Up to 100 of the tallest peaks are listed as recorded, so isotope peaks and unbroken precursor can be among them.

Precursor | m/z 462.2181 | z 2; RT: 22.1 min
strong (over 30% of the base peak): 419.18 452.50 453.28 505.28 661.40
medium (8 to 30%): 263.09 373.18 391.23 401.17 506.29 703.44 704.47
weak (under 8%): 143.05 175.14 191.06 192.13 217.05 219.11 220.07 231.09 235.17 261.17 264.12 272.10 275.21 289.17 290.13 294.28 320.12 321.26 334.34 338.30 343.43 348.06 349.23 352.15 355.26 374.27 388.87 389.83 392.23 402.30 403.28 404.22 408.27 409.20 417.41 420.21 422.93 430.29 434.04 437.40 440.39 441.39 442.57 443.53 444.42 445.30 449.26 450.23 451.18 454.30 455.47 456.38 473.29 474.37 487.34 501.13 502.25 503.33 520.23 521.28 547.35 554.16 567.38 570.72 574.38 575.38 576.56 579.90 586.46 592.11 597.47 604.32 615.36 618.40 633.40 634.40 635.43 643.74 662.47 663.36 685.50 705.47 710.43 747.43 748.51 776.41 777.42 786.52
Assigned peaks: y5 at 505.28; y7 at 661.40; b4 at 419.18; a4 or y4-NH3 at 391.23; b2 at 263.09; b4-H2O at 401.17; y5 M+1 at 506.29; b3 at 320.12; a2 at 235.17; y8 at 776.41; y7 M+1 at 662.47; b4 M+1 at 420.21
ID: FDGVPM[Oxidation]GGK 98%
Mods: oxidation on M6 | Theoretical neutral mass: 922.4219 Da | Mass error: -0.2 ppm | Explained intensity: 52% | Bond coverage: 4 of 8 | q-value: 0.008 | Precursor neutral mass: 922.422 Da

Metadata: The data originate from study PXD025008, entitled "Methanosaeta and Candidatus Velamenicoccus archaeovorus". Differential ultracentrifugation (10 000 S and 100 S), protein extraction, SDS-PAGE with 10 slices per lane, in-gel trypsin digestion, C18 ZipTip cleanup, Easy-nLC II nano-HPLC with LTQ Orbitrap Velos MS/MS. Experimental condition: run type: fraction series; organism: Methanosaeta and Candidatus Velamenicoccus archaeovorus (enrichment culture); material: cells; medium: methanogenic medium with limonene as carbon source; fraction: gel slice 10. The proteins underwent trypsin digestion. Measured on LTQ Orbitrap Velos (CID). Fragments were measured at unit resolution, so match them within 0.5 m/z.